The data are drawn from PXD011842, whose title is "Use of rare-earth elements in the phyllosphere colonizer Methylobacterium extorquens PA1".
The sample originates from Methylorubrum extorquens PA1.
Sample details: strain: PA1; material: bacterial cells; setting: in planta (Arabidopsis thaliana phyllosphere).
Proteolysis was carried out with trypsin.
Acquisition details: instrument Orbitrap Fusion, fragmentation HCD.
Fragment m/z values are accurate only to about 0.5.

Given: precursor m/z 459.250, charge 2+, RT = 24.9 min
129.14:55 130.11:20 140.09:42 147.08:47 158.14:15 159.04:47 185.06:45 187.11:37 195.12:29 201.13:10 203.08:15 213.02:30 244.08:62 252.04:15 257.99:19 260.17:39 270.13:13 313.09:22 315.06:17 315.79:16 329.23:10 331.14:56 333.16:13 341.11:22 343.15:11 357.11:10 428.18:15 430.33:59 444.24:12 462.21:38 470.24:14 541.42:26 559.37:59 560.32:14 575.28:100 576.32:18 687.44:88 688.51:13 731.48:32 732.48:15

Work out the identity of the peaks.
687.44 y7 | 559.37 y5 | 430.33 y4 | 331.14 y3 | 129.14 y1-H2O | 147.08 y1 | 260.17 y2 or a3 | 213.02 b2-H2O | 341.11 b4-H2O | 315.79 y6²⁺ | 203.08 a2 | 560.32 y5 13C | 470.24 b5-H2O | 270.13 b3-H2O | 688.51 y7 13C

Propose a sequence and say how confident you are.
ETGAEVALK
Assignment confidence: high

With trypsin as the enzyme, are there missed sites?
It has none.

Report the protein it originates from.
NAD(P)H dehydrogenase (quinone) (Mext_4280, A9VY95), residues 28 to 36.

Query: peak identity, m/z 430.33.
The m/z 430.33 peak is y4, meaning the last 4 residues (VALK), charge 1+.

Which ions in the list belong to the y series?
y1, y3, y4, y5, y6 and y7.